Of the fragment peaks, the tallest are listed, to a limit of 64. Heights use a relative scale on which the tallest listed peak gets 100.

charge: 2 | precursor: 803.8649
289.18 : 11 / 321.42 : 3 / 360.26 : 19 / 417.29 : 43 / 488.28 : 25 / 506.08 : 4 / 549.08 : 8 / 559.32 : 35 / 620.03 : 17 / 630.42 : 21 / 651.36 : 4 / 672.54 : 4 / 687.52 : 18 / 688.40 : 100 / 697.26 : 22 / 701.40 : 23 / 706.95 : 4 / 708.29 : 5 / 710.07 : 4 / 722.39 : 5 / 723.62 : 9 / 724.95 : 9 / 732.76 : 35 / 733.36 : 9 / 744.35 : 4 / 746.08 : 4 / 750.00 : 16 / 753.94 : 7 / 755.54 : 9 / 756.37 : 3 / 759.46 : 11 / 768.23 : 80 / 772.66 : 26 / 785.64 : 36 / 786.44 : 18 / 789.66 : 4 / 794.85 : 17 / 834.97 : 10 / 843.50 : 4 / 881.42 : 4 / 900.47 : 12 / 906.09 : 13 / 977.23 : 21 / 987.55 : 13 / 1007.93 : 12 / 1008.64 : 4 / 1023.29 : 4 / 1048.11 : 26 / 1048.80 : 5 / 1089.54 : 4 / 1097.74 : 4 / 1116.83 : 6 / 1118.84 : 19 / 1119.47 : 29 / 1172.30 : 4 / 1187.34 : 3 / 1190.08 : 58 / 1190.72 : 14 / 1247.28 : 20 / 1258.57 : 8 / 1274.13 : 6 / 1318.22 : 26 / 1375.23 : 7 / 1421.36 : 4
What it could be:
1) (+27.99)-GYGGEGASGAAAAAAGAGGR 0.90
Molecular formula: C64H99N23O26
Mass error: +1.3 ppm
Cleavages seen: 13 of 19
Protein's organism: Nephila pilipes
Assignments: 289.18 y3 | 360.26 y4 | 417.29 y5 | 488.28 y6 | 559.32 y7 | 630.42 y8 | 701.40 y9 | 772.66 y10 | 843.50 y11 | 900.47 y12 | 987.55 y13 | 651.36 y17^2+ | 549.08 b6 | 620.03 b7 | 977.23 b12 | 1119.47 b14 | 1190.72 b15 | 1097.74 y15-H2O | 794.85 precursor-H2O^2+

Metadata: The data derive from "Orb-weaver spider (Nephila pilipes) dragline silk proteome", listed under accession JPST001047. This sample is of Nephila pilipes origin. Experimental condition: material: dragline silk. For digestion, trypsin was used. Acquisition instrument: LTQ Orbitrap. Fragment tolerance: 0.5 m/z.